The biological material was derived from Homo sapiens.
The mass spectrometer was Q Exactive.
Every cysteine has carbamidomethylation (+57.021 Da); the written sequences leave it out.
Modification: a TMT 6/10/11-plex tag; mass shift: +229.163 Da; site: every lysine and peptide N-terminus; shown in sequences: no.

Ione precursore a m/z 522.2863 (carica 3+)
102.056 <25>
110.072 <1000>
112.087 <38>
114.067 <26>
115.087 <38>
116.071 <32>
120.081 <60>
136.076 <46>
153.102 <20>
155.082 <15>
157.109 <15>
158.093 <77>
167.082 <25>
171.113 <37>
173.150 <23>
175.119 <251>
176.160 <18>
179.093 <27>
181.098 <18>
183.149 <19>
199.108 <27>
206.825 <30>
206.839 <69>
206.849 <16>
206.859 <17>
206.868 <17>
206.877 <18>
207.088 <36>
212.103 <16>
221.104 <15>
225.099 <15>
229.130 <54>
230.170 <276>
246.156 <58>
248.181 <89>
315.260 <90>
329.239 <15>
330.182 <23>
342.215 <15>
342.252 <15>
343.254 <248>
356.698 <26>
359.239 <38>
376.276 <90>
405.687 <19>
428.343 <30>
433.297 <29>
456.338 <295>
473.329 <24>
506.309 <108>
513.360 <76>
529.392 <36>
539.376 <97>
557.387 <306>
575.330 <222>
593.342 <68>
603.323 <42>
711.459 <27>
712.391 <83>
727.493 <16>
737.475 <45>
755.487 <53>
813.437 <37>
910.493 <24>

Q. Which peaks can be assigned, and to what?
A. y1 +R 175.119, y2 +A 246.156, y3 +L 359.239, y4 +F 506.309, y6++ +HS[Phospho] 405.687, b1 +L 343.254, b2 +L 456.338, b3 +T 557.387, b5 +PT 755.487, y1-H2O 157.109, y1-NH3 158.093, y2-NH3 229.130, y3-NH3 342.215, y5-H3PO4 575.330, y6-H3PO4 712.391, y6-H3PO4++ 356.698, y7-H3PO4 813.437, y8-H3PO4 910.493, b3-H2O 539.376, b5-H2O 737.475, a1 315.260, a2 428.343, a3 529.392, a5 727.493, int(TP-CO) 171.113, int(TP-H2O) 181.098, int(TP) 199.108, immonium H 110.072, immonium R-NH3 112.087, immonium F 120.081, intact tag 230.170

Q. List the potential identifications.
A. LLTPTHS[Phospho]FLAR
Probability: 99%
Close rivals: none

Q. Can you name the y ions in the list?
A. y1, y2, y3, y4 and y6.